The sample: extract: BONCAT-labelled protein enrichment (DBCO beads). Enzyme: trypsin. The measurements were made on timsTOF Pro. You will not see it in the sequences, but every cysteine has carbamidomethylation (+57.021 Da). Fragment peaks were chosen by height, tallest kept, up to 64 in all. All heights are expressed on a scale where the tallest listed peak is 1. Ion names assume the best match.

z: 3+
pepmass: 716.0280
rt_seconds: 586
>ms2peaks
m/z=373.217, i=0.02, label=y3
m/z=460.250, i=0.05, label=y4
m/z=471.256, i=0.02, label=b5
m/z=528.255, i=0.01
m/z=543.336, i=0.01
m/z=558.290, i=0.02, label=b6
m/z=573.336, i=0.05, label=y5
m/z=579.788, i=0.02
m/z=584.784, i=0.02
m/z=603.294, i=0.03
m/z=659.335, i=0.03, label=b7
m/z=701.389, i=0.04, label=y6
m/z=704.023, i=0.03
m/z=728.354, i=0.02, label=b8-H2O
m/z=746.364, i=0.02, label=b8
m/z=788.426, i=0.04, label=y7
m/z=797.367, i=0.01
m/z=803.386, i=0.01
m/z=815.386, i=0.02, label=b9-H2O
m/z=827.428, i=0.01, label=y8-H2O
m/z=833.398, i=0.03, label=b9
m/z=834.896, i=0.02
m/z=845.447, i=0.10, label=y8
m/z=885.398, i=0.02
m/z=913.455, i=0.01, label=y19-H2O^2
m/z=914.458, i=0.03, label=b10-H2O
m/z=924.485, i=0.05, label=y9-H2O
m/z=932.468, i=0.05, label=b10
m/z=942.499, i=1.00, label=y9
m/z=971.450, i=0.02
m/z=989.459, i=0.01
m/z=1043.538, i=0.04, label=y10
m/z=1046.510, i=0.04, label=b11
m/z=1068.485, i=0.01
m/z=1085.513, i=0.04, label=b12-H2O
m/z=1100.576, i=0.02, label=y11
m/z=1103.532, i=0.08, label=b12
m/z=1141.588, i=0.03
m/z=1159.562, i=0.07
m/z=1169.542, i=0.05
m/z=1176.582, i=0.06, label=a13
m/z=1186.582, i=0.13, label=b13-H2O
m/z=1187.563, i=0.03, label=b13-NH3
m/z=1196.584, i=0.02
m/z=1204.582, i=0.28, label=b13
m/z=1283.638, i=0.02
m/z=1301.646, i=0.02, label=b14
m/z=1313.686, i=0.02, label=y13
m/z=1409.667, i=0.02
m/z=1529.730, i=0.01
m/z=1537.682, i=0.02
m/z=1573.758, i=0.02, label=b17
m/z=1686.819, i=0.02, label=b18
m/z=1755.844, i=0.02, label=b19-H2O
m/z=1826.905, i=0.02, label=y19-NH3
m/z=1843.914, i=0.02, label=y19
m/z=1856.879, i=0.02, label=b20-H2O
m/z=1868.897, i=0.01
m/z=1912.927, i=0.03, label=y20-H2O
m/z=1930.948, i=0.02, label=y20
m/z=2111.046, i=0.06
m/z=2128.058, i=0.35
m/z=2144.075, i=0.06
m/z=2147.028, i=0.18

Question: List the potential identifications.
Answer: SKSPASTSSVNGTPGSQLSTPR (0.99)

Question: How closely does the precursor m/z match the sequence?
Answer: Error -1.9 ppm vs. calculated m/z 716.0293.

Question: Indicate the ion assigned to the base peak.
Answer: At m/z 942.499 the ion is y9, which denotes the last 9 residues (PGSQLSTPR), charge 1+.